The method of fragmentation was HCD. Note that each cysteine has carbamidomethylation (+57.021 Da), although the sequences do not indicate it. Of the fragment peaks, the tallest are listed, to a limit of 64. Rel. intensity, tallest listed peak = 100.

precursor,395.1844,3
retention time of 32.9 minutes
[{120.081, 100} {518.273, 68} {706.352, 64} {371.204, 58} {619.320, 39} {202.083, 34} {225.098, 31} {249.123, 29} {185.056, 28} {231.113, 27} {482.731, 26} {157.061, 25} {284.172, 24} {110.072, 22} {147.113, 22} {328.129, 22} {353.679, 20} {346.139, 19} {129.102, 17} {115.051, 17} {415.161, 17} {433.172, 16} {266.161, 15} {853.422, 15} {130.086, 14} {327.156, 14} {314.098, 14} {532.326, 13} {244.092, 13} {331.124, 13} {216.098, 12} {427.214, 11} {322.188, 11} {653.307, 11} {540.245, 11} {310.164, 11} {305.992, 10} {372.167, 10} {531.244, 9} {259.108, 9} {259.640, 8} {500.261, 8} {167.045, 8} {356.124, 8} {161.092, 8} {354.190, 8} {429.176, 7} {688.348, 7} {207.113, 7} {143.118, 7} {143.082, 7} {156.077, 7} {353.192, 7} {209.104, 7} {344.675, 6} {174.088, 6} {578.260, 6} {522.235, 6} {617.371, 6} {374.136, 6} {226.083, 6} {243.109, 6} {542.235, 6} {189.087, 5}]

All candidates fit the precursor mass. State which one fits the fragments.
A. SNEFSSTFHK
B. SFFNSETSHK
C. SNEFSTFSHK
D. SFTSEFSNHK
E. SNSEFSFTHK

Choice C, SNEFSTFSHK. Matches (b and y ions) = 10 for A, 3 for B, 13 for C, 2 for D and 5 for E.

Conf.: near certain, 99%
Peak identities: 147.113 = y1, 284.172 = y2, 371.204 = y3, 518.273 = y4, 259.640 = y4 2+, 619.320 = y5, 310.164 = y5 2+, 706.352 = y6, 353.679 = y6 2+, 853.422 = y7, 427.214 = y7 2+, 202.083 = b2, 331.124 = b3, 129.102 = y1-H2O, 130.086 = y1-NH3, 266.161 = y2-H2O, 353.192 = y3-H2O, 500.261 = y4-H2O, 688.348 = y6-H2O, 344.675 = y6-H2O 2+, 482.731 = y8-H2O 2+, 540.245 = y9-NH3 2+, 185.056 = b2-NH3, 314.098 = b3-NH3, 174.088 = a2, 161.092 = internal-ST-CO, 189.087 = internal-ST, 216.098 = internal-NE-CO, 225.098 = internal-SH, 226.083 = internal-NE-H2O, 231.113 = internal-TF-H2O, 244.092 = internal-NE, 249.123 = internal-TF, 372.167 = internal-FSH, 110.072 = immonium H, 120.081 = immonium F